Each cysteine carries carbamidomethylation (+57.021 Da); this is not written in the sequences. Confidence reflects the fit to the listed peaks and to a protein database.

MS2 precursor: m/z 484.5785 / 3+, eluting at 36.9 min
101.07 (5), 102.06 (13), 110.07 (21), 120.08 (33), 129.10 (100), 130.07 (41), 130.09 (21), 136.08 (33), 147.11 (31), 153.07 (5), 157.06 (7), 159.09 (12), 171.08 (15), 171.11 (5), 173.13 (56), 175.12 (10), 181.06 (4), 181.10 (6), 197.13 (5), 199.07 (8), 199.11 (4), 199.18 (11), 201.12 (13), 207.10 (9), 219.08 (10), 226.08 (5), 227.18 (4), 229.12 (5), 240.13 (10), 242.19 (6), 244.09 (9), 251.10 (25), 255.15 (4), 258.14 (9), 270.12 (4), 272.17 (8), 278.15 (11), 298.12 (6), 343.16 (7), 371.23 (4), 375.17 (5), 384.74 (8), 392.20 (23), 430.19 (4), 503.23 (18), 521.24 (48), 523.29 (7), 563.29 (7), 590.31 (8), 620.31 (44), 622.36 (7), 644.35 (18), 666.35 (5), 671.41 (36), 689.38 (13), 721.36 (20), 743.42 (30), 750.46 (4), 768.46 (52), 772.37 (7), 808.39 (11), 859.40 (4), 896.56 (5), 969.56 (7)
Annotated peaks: 147.11 (y1), 278.15 (y2), 392.20 (y3), 521.24 (y4), 620.31 (y5), 721.36 (y6), 808.39 (y7), 242.19 (b2), 371.23 (b3), 644.35 (b5), 129.10 (y1-H2O), 130.09 (y1-NH3), 375.17 (y3-NH3), 503.23 (y4-H2O), 343.16 (int. VEN), 102.06 (imm. E), 159.09 (imm. W)
Proposed peptide: LKEWSSTVENMK (secure)
Elemental formula: C63H102N16O21S
Theoretical neutral mass: 1450.7126 Da
Precursor error: +0.7 ppm
Explained intensity: 40%
Bond coverage: 9 of 11
Protein match: 26S proteasome non-ATPase regulatory subunit 13 (C4QP66)
Position in protein: 365-376
Protein's organism: Schistosoma mansoni
Neutral mass: 1450.714 Da
Residues the ladder does not order: L1-K2, W4-S5

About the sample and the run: The sample was obtained from Schistosoma mansoni. Digestion: trypsin.